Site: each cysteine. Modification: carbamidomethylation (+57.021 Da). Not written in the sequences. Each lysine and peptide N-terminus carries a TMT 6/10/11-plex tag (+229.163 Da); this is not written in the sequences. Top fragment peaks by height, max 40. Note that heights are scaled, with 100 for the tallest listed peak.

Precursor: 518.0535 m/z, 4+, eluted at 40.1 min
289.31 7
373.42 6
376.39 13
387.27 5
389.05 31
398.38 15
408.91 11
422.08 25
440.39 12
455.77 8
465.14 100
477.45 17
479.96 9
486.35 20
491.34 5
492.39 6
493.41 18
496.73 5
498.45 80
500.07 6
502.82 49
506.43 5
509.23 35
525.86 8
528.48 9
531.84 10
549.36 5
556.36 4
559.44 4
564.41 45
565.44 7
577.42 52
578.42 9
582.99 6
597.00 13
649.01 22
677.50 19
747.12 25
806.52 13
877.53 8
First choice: PLHPVANPHAEISTK, probability 99%
Molecular formula: C88[13C]8H155N23[15N]2O25
Monoisotopic mass: 2068.1835 Da
Mass error: +0.7 ppm
Matched intensity: 77%
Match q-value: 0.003
Protein: Cell growth-regulating nucleolar protein (LYAR, Q9NX58)
Taxon: Homo sapiens
Measured neutral mass: 2068.185 Da
Marked peaks:
b3²⁺	289.31
y1	376.39
b5²⁺	387.27
b9³⁺	398.38
b10³⁺	422.08
b2	440.39
b11³⁺	465.14
y2	477.45
b7²⁺	479.96
y12³⁺	498.45
b12³⁺	502.82
b8²⁺	528.48
b13³⁺	531.84
a3	549.36
y8²⁺	556.36
b3-H2O	559.44
y3	564.41
y3 isotope	565.44
b3	577.42
b3 isotope	578.42
b9²⁺	597.00
y10²⁺	649.01
y4	677.50
y12²⁺	747.12
y5	806.52
y6	877.53

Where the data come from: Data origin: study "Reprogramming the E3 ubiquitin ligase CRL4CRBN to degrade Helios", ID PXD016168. This one is from Homo sapiens. Sample conditions: run type: fraction series; strain: Jurkat; material: cells; health: T-cell acute lymphoblastic leukemia cell line; time: 4 hours; tmt channels: vehicle (DMSO) x3, ALV1 1 µM, ALV2 1 µM; fraction: 9. The enzyme used for digestion was trypsin. These are CID spectra acquired on Orbitrap Fusion Lumos. Fragments were measured at unit resolution, so match them within 0.5 m/z.